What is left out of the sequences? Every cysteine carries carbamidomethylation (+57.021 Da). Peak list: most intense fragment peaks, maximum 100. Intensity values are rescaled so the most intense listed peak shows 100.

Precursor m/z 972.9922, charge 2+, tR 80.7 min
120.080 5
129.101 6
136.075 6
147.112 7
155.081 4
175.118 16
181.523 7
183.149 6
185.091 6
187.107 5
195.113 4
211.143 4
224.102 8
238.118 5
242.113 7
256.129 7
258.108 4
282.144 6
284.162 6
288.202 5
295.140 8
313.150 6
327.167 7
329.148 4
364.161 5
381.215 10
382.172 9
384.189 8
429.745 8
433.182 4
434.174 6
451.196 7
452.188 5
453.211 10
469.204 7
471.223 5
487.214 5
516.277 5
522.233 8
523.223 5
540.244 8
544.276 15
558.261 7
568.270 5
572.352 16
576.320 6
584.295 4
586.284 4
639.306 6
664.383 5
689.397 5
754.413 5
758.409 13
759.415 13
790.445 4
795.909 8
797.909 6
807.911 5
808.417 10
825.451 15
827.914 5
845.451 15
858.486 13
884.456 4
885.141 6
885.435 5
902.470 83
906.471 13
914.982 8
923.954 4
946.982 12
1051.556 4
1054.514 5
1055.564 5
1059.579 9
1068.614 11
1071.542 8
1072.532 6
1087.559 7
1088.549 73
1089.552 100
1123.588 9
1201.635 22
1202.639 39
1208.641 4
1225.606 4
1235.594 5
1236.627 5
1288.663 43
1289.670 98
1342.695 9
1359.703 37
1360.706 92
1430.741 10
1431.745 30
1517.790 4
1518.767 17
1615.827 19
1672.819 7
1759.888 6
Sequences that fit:
1. VSSGPSAASLWGSGEGGGILR (prob. 0.99)
PTMs: none; Elemental formula: C83H133N25O29; Mass error: -0.1 ppm; Cleavages seen: 13 of 20; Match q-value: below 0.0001; From protein: Protein phosphatase 2C domain-containing protein (TGME49_218590, S8FZM1); Order taken from the database: V1-S2, S3-G4, P5-S6, G14-E15, G16-I19
Fragment matches:
175.118 y1
187.107 b2
224.102 internal-SGP-H2O
242.113 internal-SGP
256.129 b3-H2O
288.202 y2
313.150 b4-H2O
327.167 internal-PSAA
329.148 internal-SSGP
568.270 b7-H2O
572.352 y6
586.284 b7
639.306 b8-H2O
758.409 y8
807.911 y17²⁺
827.914 y18-NH3²⁺
845.451 y9
884.456 y10-H2O
885.435 y10-NH3
902.470 y10
1088.549 y11
1201.635 y12
1288.663 y13
1359.703 y14
1430.741 y15

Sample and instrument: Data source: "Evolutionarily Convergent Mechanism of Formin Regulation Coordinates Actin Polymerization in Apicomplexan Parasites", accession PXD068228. Organism(s): Toxoplasma gondii ME49. The sample: strain: ME49; extract: in-gel tryptic digest. The protease used was trypsin. Spectra from Orbitrap Eclipse.